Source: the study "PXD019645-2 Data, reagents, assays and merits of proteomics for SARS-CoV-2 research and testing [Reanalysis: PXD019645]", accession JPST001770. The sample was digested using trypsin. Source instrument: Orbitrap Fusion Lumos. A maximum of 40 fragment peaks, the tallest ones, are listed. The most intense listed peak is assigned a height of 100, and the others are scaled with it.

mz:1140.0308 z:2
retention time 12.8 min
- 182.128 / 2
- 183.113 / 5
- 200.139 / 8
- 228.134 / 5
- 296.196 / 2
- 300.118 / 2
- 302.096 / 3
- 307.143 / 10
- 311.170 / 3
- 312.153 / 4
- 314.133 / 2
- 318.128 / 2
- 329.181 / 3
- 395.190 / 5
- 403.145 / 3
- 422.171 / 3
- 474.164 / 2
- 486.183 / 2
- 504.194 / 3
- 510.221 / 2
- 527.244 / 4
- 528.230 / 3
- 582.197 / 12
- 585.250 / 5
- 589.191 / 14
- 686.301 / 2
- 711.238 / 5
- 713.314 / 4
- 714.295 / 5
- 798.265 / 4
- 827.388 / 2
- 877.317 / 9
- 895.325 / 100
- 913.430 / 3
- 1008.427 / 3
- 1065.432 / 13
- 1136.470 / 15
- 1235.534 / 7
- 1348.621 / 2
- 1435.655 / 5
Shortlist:
1. QVTTDGEISLVAGIPSEC(+57.02)DC(+57.02)K	99%
Modified residues: carbamidomethylation on C18 and carbamidomethylation on C20
Monoisotopic mass: 2278.0457 Da
Precursor error: +0.6 ppm
Explained intensity: 89%
Cleavages seen: 12 of 20
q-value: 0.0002
Residues whose order the peaks leave open: Q1-V2, T4-I8, G13-I14, P15-S16, C20-K21
Ion assignments: 307.143 = y2 +C(+57.02)K; 422.171 = y3 +D; 582.197 = y4 +C(+57.02); 711.238 = y5 +E; 895.325 = y7 +PS; 1065.432 = y9 +GI; 1136.470 = y10 +A; 1235.534 = y11 +V; 1348.621 = y12 +L; 1435.655 = y13 +S; 228.134 = b2 +QV; 329.181 = b3 +T; 877.317 = y7-H2O; 311.170 = b3-H2O; 312.153 = b3-NH3; 527.244 = b5-H2O; 528.230 = b5-NH3; 585.250 = b6-NH3; 713.314 = b7-H2O; 714.295 = b7-NH3; 913.430 = b9-H2O; 200.139 = a2; 300.118 = int(TTD-H2O); 302.096 = int(DGE); 314.133 = int(PSE); 318.128 = int(TTD); 403.145 = int(TDGE); 474.164 = int(PSEC(+57.02)); 589.191 = int(PSEC(+57.02)D)